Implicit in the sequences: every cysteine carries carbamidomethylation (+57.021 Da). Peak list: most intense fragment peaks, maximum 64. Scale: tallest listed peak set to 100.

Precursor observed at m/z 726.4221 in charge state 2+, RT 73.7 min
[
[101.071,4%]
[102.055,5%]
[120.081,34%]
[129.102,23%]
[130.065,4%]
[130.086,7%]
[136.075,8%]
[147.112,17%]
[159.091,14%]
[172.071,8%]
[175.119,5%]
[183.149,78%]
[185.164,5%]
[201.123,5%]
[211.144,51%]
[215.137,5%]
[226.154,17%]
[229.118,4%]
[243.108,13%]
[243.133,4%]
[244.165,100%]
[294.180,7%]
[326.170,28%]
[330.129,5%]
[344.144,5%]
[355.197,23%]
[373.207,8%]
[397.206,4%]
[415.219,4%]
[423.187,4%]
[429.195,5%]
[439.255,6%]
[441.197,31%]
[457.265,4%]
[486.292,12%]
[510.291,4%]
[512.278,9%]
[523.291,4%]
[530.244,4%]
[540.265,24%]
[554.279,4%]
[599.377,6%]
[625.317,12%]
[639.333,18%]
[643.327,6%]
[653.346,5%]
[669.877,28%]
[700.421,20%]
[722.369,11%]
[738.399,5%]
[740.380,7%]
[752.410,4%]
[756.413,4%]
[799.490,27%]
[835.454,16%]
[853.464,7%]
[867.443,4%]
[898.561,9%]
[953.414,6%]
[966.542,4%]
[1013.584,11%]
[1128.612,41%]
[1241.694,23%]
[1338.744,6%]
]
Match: IPLDDVVTILEPK
Estimated confidence: 99%
Modified residues: none; Formula: C67H114N14O21; Theoretical neutral mass: 1450.8283 Da; Explained intensity: 79%; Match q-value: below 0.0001; Protein: 40S ribosomal protein S3 (PTTT1_LOCUS48899, A0A8J9X6S6); Location: 198-210; Species: Phaeodactylum tricornutum; Neutral mass: 1450.830 Da
Peak assignments:
| m/z | ion |
|---|---|
| 102.055 | Imm-E |
| 129.102 | y1-18 |
| 130.086 | y1-17 |
| 147.112 | y1 |
| 183.149 | a2 |
| 201.123 | internal VT |
| 211.144 | b2 |
| 215.137 | internal TI |
| 226.154 | y2-18 |
| 229.118 | internal LD |
| 243.133 | internal LE |
| 244.165 | y2 |
| 326.170 | internal PLD |
| 330.129 | internal DDV |
| 344.144 | internal LDD |
| 355.197 | y3-18 |
| 373.207 | y3 |
| 415.219 | internal DVVT |
| 429.195 | internal DDVV |
| 439.255 | b4 |
| 441.197 | internal PLDD |
| 457.265 | internal TILE |
| 486.292 | y4 |
| 540.265 | internal PLDDV |
| 554.279 | b5 |
| 599.377 | y5 |
| 639.333 | internal PLDDVV |
| 653.346 | b6 |
| 669.877 | y12^2+ |
| 700.421 | y6 |
| 752.410 | b7 |
| 799.490 | y7 |
| 835.454 | b8-18 |
| 853.464 | b8 |
| 898.561 | y8 |
| 966.542 | b9 |
| 1013.584 | y9 |
| 1128.612 | y10 |
| 1241.694 | y11 |
| 1338.744 | y12 |

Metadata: The sample material stems from Phaeodactylum tricornutum. Sample conditions: material: cells. Enzyme used for proteolysis: trypsin. Analysis was carried out on Q Exactive Plus.